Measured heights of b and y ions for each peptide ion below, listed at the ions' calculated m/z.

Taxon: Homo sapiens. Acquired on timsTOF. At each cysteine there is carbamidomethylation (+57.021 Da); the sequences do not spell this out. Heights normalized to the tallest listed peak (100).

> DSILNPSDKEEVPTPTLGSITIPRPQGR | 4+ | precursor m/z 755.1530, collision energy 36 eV
mz:316.150 intensity:100 ion:b3; mz:429.234 intensity:75 ion:b4; mz:543.277 intensity:69 ion:b5; mz:591.341 intensity:60 ion:y11^2+; mz:640.330 intensity:53 ion:b6; mz:698.407 intensity:42 ion:y13^2+
mz:712.849 intensity:69 ion:b13^2+; mz:746.933 intensity:90 ion:y14^2+; mz:797.457 intensity:36 ion:y15^2+; mz:845.984 intensity:45 ion:y16^2+; mz:1099.527 intensity:75 ion:b10; mz:1228.569 intensity:54 ion:b11
mz:1327.638 intensity:37 ion:b12

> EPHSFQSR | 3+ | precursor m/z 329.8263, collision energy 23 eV
mz:262.151 intensity:79 ion:y2; mz:381.188 intensity:100 ion:y6^2+; mz:390.210 intensity:25 ion:y3; mz:537.278 intensity:31 ion:y4; mz:624.310 intensity:14 ion:y5; mz:761.369 intensity:81 ion:y6

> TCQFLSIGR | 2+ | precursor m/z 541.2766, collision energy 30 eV
mz:232.140 intensity:12 ion:y2; mz:262.086 intensity:18 ion:b2; mz:345.224 intensity:19 ion:y3; mz:390.144 intensity:28 ion:b3; mz:432.257 intensity:41 ion:y4; mz:537.213 intensity:8 ion:b4
mz:545.341 intensity:9 ion:y5; mz:650.297 intensity:21 ion:b5; mz:692.409 intensity:100 ion:y6; mz:820.468 intensity:47 ion:y7; mz:907.434 intensity:28 ion:b8; mz:980.498 intensity:10 ion:y8

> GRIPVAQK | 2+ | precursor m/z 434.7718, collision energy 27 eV
mz:275.171 intensity:21 ion:y2; mz:327.214 intensity:55 ion:b3; mz:346.208 intensity:40 ion:y3; mz:424.267 intensity:29 ion:b4; mz:445.277 intensity:28 ion:y4; mz:523.335 intensity:92 ion:b5
mz:542.330 intensity:39 ion:y5; mz:594.372 intensity:100 ion:b6; mz:655.414 intensity:33 ion:y6; mz:722.431 intensity:70 ion:b7

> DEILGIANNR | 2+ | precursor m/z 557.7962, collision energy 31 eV
mz:245.077 intensity:38 ion:b2; mz:289.162 intensity:13 ion:y2; mz:358.161 intensity:30 ion:b3; mz:403.205 intensity:14 ion:y3; mz:474.242 intensity:13 ion:y4; mz:528.266 intensity:14 ion:b5
mz:587.326 intensity:20 ion:y5; mz:644.347 intensity:72 ion:y6; mz:712.388 intensity:6 ion:b7; mz:757.432 intensity:100 ion:y7; mz:870.516 intensity:67 ion:y8